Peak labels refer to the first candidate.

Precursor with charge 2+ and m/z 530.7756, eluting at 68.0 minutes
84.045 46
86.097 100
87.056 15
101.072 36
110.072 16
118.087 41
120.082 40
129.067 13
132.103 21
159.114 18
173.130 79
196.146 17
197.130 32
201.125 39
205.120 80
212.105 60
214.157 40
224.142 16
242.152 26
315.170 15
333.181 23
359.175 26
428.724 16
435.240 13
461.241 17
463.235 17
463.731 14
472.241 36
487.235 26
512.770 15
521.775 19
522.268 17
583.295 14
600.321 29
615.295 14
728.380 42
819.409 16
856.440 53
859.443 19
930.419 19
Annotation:
ion	m/z
Imm-Q-NH3	84.045
Imm-L/I	86.097
Imm-N	87.056
a1	101.072
y1	118.087
Imm-F	120.082
y2	205.120
internal PN	212.105
a2	214.157
b2-H2O	224.142
b2	242.152
y3-H2O	315.170
y3	333.181
internal PNF	359.175
b4-H2O	435.240
y4	461.241
internal PNFQ	487.235
prec-H2O++	521.775
prec-NH3++	522.268
b5-NH3	583.295
b5	600.321
internal PNFQQ	615.295
b6	728.380
y7	819.409
b7	856.440
Proposed sequence: QLPNFQQSV
Confidence: 0.99
Close rivals: -
Calculated mass: 1059.5349 Da
Precursor error: +1.6 ppm
Explained intensity: 69%
Bonds covered: 5 of 8
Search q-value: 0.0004
Residues the ladder does not order: Q1-L2, P3-F5

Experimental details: The sample was taken from Homo sapiens. Experimental condition: run type: fraction series; strain: SK-N-MC expressing HLA-A*02:01; material: cells; health: Ewing sarcoma; treatment: interferon gamma; dose: 100 IU/mL; time: 24 h; extract: HLA class I peptides (bb7.2 immunoprecipitation); fraction: 8. Protease: none. Peptides were fragmented with HCD and the spectra were recorded on Orbitrap Fusion.